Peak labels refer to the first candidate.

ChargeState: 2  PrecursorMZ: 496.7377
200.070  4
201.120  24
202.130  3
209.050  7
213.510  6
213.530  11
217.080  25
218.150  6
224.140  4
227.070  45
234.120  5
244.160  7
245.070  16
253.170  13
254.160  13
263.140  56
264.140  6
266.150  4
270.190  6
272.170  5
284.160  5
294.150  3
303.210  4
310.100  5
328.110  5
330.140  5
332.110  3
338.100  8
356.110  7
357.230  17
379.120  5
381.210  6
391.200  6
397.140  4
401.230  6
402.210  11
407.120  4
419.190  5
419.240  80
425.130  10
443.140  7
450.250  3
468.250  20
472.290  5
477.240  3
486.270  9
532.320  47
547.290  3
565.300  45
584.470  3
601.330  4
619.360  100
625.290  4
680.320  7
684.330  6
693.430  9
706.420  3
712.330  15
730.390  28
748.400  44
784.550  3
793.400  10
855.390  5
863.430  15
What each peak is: y2 +PF at 263.140, y3 +R at 419.240, y4 +I at 532.320, y5 +S at 619.360, y6 +E at 748.400, y7 +D at 863.430, y3-H2O at 401.230, y3-NH3 at 402.210, y6-H2O at 730.390, b2-H2O at 227.070, b3-H2O at 356.110, b4-H2O at 443.140, b6-H2O at 712.330, a2 at 217.080, int. RP at 254.160, int. DES at 332.110, int. ESIR at 486.270
Candidates:
1. EDESIRPF: 0.99
Calculated mass: 991.4611 Da; Error: -0.2 ppm; Neutral mass: 991.461 Da; Residues whose order the peaks leave open: P7-F8

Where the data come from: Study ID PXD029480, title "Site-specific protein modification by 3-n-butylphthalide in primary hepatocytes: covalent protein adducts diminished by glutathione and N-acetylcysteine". Sampled organism(s): Rattus norvegicus. Primary rat hepatocyte proteins digested and analysed by LC-MS/MS on a Q Exactive HF-X to identify 3-OH-NBP-modified Cys, Lys and Ser sites. Digestion protease: trypsin. Instrument: Q Exactive HF-X.